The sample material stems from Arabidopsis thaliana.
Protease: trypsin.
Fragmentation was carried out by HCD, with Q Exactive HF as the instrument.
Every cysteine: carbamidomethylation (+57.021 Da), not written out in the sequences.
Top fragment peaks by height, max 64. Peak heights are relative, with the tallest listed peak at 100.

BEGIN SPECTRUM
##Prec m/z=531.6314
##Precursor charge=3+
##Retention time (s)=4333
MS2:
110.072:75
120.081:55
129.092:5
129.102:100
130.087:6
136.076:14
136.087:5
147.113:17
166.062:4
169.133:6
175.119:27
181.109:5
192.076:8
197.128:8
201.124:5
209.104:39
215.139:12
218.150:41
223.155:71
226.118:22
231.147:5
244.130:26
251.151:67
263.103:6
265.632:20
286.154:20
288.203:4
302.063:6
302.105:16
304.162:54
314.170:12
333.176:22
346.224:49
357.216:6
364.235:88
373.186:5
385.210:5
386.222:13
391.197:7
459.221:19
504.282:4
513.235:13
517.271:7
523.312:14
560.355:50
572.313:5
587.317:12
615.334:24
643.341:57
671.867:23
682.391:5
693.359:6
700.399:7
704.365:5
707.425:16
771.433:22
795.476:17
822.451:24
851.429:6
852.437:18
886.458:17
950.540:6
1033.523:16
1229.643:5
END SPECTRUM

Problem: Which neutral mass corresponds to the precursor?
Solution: It comes to 1591.872 Da, via (m/z − 1.00728) × 3.

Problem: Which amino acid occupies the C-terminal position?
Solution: R, arginine.

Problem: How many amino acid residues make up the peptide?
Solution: Peptide length = 13 residues.

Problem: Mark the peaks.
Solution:
y1 +R 175.119
y2 +E 304.162
y4++ +PE 265.632
y5 +L 643.341
y6 +K 771.433
y6++ 386.222
y7 +D 886.458
y8 +F 1033.523
y8++ 517.271
y10 +PV 1229.643
y10++ 615.334
y11++ +I 671.867
b2 +HI 251.151
b3 +I 364.235
b4++ +P 231.147
b5 +V 560.355
b6 +F 707.425
b7 +D 822.451
b8 +K 950.540
y2-H2O 286.154
y4-NH3 513.235
b3-H2O 346.224
b9-H2O++ 523.312
a2 223.155
PV-CO internal 169.133
PV internal 197.128
DK internal 244.130
FD internal 263.103
DKL internal 357.216
FDK internal 391.197
PVFD internal 459.221
FDKL internal 504.282
PVFDK internal 587.317
PVFDKL internal 700.399
imm H 110.072
imm F 120.081

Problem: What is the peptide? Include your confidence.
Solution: HIIPVFDKLPEER
Certainty: near certain

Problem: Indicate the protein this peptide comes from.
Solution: (thale cress) hypothetical protein (AT9943_LOCUS8433, A0A7G2EF98), residues 282 to 294 (other genes whose proteins hold it: 4).

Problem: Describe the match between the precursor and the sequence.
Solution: Error in ppm: +0.1 (calculated m/z 531.6314).

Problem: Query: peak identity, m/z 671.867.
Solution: m/z 671.867 corresponds to y11++, i.e. the last 11 residues (IPVFDKLPEER), charge 2+.